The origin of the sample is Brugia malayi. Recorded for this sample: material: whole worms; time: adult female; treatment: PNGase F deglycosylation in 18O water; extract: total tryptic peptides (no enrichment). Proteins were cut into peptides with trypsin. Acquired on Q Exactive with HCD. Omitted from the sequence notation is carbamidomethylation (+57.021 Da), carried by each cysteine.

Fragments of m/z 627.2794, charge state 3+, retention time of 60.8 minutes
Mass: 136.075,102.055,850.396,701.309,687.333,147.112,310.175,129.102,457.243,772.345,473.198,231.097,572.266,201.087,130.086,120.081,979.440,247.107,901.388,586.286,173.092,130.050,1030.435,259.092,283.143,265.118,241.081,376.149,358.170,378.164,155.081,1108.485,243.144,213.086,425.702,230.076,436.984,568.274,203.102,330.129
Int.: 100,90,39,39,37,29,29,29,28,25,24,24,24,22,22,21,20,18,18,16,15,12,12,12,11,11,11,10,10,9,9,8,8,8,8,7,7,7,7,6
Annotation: immonium E (102.055), immonium F (120.081), y1-H2O (129.102), y1-NH3 (130.086), immonium Y (136.075), y1 (147.112), internal-EA-CO (173.092), internal-EA (201.087), internal-TE-CO (203.102), internal-TE-H2O (213.086), internal-ND (230.076), internal-TE (231.097), internal-EE-H2O (241.081), b2 (243.144), internal-YT-H2O (247.107), internal-EE (259.092), internal-YT (265.118), y2 (310.175), internal-DDV (330.129), b3 (358.170), b7-NH3²⁺ (378.164), y6²⁺ (425.702), y3 (457.243), b4 (473.198), y4-H2O (568.274), b5 (572.266), y4 (586.286), y5 (687.333), b6 (701.309), b7 (772.345), y6 (850.396), b8 (901.388), y7 (979.440), b9 (1030.435), y8 (1108.485)
Putative peptide: KNDDVEAEEYTEFYK, probability 0.99
Modified residues: none
Molecular formula: C83H118N18O32
Theoretical neutral mass: 1878.8160 Da
Error: +0.2 ppm
Share of listed intensity explained: 94%
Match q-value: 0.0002
Species: Brugia malayi
Precursor neutral mass: 1878.816 Da
Order not shown by the fragments: K1-N2